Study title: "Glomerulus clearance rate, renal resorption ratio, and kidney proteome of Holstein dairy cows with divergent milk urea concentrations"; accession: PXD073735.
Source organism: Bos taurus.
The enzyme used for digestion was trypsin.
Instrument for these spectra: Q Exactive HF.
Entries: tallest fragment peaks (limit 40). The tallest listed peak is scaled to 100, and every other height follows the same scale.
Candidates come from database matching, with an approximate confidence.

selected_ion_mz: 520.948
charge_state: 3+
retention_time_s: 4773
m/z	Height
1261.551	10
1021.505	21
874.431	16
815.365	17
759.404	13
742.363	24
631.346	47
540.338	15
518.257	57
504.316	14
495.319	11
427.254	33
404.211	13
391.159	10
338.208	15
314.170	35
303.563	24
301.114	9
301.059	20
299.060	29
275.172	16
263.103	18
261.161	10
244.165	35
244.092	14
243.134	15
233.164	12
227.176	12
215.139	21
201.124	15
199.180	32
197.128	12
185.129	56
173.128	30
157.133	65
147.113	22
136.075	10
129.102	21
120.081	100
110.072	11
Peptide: ALELLFDQLNEGAK
How sure: 99%
PTMs: none | Formula: C70H113N17O23 | Organism: Bos taurus | Observed mass: 1559.822 Da | Order taken from the database: A1-L2, G12-A13
Peak annotations: immonium F (120.081); a2 (157.133); y5 (518.257); b2 (185.129); y6 (631.346); b3 (314.170); b4 (427.254); internal LL-CO (199.180); y7-NH3 (742.363); y1 (147.113); internal LE-CO (215.139); y1-H2O (129.102); y9 (1021.505); internal FD (263.103); y3 (275.172); y8 (874.431); y2-NH3 (201.124); b5 (540.338); internal LE (243.134); internal DQ (244.092); y7 (759.404); y4 (404.211); internal LF-CO (233.164); internal LL (227.176); internal FDQ (391.159); internal LF (261.161); internal NEG (301.114)